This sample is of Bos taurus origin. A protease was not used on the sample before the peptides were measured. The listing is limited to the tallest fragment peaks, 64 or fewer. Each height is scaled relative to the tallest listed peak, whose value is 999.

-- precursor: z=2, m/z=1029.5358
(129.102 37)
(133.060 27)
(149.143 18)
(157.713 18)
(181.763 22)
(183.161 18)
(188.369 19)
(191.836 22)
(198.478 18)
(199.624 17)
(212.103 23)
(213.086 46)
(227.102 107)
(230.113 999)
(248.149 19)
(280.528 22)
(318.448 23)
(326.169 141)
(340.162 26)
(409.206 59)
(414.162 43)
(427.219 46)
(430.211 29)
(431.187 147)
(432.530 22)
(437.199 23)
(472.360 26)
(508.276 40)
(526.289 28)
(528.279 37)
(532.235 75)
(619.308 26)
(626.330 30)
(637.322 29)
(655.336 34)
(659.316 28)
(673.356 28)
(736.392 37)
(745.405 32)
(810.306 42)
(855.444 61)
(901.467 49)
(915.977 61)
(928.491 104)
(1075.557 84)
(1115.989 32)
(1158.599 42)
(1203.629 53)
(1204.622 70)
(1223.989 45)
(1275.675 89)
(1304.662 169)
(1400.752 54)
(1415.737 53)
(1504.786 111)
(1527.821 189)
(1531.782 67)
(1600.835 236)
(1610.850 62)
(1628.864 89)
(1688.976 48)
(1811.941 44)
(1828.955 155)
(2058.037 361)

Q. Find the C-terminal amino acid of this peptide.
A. The residue is asparagine (N).

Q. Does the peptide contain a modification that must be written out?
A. No modifications to list.

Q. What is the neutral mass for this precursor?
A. 2057.057 Da, from (m/z − 1.00728) × 2.

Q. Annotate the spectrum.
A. y2 at 230.113; y12 at 1304.662; b17 at 1828.955; b3 at 326.169; y14 at 1504.786; int PE at 227.102; b11 isotope at 1204.622; y8 at 855.444; b11 at 1203.629; b8 at 901.467; int PEVT at 427.219; y2-NH3 at 213.086; b17-NH3 at 1811.941; b7-H2O at 736.392; y5 at 528.279; b6 at 655.336; int PVMLGQ at 626.330; int MLGQ at 430.211; b6-H2O at 637.322; int PEVTV at 526.289; y6 at 659.316; int PEVTVF at 673.356; y1 at 133.060; y3-H2O at 340.162; b4-H2O at 437.199; y2-H2O at 212.103

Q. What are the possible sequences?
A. EVPEVTVFSKSPVMLGQPN - confident, 99%